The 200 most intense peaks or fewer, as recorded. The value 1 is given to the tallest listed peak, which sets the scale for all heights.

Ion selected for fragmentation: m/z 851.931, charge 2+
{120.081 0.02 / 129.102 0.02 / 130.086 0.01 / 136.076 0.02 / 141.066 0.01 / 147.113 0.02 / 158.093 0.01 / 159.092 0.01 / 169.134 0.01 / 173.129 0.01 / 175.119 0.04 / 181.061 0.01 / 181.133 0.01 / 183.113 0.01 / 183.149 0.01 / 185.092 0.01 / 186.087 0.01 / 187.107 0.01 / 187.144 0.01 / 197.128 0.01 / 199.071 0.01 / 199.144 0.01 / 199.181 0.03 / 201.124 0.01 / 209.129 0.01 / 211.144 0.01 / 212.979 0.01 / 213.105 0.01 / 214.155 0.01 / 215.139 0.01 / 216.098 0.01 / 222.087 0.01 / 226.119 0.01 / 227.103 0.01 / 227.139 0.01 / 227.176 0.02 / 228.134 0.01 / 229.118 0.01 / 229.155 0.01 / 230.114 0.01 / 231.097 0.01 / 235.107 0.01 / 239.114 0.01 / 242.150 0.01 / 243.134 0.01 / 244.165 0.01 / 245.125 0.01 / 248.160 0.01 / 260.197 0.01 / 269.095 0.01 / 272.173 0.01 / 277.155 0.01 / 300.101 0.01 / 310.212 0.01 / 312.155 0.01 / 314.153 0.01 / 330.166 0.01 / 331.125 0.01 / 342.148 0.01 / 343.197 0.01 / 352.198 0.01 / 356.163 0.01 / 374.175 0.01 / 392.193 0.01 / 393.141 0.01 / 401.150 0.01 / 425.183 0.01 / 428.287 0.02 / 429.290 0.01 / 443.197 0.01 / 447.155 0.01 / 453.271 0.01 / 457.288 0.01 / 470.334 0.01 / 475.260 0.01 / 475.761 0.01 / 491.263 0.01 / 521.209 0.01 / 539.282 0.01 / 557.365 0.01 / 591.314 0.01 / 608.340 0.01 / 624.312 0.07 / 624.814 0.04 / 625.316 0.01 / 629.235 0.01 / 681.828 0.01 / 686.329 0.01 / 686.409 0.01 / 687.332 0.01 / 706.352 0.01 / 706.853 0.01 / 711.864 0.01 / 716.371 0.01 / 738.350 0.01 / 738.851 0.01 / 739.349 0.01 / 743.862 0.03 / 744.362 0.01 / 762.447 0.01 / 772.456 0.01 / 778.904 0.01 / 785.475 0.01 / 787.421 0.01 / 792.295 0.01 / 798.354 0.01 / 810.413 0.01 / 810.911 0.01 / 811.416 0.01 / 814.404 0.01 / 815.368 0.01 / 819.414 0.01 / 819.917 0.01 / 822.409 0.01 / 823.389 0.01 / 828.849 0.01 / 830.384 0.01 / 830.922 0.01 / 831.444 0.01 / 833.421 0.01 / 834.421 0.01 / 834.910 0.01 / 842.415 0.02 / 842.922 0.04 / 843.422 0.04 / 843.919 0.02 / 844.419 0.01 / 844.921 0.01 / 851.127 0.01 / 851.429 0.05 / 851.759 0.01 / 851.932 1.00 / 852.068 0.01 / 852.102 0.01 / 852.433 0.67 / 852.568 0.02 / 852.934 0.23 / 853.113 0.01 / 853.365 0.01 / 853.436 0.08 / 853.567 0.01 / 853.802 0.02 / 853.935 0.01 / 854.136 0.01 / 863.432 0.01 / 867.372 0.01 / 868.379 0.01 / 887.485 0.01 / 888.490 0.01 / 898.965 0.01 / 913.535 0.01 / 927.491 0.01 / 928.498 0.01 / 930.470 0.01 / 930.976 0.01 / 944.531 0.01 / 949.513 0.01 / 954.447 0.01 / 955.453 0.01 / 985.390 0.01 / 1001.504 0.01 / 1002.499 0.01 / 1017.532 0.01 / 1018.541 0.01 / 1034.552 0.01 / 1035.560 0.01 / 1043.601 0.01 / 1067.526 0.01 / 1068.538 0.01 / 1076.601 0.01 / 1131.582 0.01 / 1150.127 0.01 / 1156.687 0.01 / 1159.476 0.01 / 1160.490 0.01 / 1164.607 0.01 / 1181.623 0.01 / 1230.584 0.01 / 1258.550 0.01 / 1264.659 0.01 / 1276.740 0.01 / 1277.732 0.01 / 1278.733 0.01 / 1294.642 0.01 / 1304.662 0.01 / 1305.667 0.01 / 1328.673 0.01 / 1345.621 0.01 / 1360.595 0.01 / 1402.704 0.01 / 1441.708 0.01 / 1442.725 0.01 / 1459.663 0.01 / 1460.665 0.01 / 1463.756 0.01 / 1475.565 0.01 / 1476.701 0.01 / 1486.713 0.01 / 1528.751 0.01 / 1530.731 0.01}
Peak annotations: 851.932 -> p++ | 852.433 -> p++ isotope | 852.934 -> p++ 2nd isotope | 853.436 -> p++ 3rd isotope | 624.312 -> y9++ | 624.814 -> y9++ isotope | 842.922 -> p-H2O++ | 843.422 -> p-H2O++ isotope | 175.119 -> y1 | 199.181 -> a2 | 843.919 -> p-H2O++ 2nd isotope | 136.076 -> Y immonium | 120.081 -> F immonium | 227.176 -> b2 | 625.316 -> y9++ 2nd isotope | 954.447 -> y7-NH3 | 738.851 -> y11++ | 844.419 -> p-H2O++ 3rd isotope | 1459.663 -> y11-NH3 | 686.329 -> y5 | 1067.526 -> y8-NH3 | 815.368 -> y6 | 1528.751 -> b12 | 425.183 -> internal NYF | 1441.708 -> b11 | 1017.532 -> b8 | 158.093 -> y1-NH3 | 245.125 -> y2-NH3 | 1230.584 -> y9-NH3 | 393.141 -> internal NDY | 955.453 -> y7-NH3 isotope | 392.193 -> y3-NH3 | 1460.665 -> y11-NH3 isotope | 1345.621 -> y10-NH3 | 681.828 -> y10++ | 1294.642 -> b10 | 1476.701 -> y11 | 1018.541 -> b8 isotope | 1068.538 -> y8-NH3 isotope | 1131.582 -> b9 | 739.349 -> y11++ isotope | 687.332 -> y5 isotope | 798.354 -> y6-NH3
Call: LLNDYLRENYFSR
Confidence: confident, 99%
Modifications: none
Elemental formula: C77H115N21O23
Theoretical neutral mass: 1701.8475 Da
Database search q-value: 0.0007
Species: Drosophila melanogaster
Observed mass: 1701.847 Da
Order not fixed by the main ion series: Y5-R7

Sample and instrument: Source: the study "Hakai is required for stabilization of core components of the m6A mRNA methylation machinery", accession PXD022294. Species of origin: Drosophila melanogaster. Proteins were subjected to digestion with trypsin. Note that the data were acquired on Q Exactive Plus with HCD fragmentation.